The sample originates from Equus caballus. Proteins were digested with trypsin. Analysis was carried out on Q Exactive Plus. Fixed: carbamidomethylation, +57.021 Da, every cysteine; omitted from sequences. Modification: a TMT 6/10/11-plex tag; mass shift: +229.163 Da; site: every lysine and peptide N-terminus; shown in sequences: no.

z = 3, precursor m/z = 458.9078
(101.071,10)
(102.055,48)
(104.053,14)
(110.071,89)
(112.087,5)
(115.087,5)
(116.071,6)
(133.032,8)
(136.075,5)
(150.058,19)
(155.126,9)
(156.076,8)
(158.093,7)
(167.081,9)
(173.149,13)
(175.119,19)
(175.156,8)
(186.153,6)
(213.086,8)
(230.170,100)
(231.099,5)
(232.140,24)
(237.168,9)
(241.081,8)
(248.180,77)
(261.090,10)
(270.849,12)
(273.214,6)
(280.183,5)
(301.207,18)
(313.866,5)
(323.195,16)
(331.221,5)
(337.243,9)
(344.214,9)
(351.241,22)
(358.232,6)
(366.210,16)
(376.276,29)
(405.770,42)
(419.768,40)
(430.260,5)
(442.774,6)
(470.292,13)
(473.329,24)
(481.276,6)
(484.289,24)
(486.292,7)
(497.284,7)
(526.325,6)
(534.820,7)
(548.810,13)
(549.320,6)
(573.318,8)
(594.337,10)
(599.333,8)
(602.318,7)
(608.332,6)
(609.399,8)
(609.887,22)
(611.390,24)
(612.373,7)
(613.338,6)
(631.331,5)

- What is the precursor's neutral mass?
  Subtract 1.00728 from the m/z and multiply the result by 3: 1373.702 Da.

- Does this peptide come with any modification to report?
  No, nothing to report.

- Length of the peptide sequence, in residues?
  Its length is 7 residues.

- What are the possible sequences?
  KNHEEEM, high, 95%

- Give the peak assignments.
  102.055 = E immonium, 104.053 = M immonium, 110.071 = H immonium, 150.058 = y1, 230.170 = intact tag, 261.090 = y2-H2O, 351.241 = b2^2+, 419.768 = b3^2+, 484.289 = b4^2+, 548.810 = b5^2+, 613.338 = b6^2+

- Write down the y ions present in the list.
  y1.

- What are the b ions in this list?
  b2, b3, b4, b5 and b6.

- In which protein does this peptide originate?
  Keratin, type I cytoskeletal 14 (KRT14, P02533, Homo sapiens), residues 251 to 257; number of other genes with the same peptide: 10.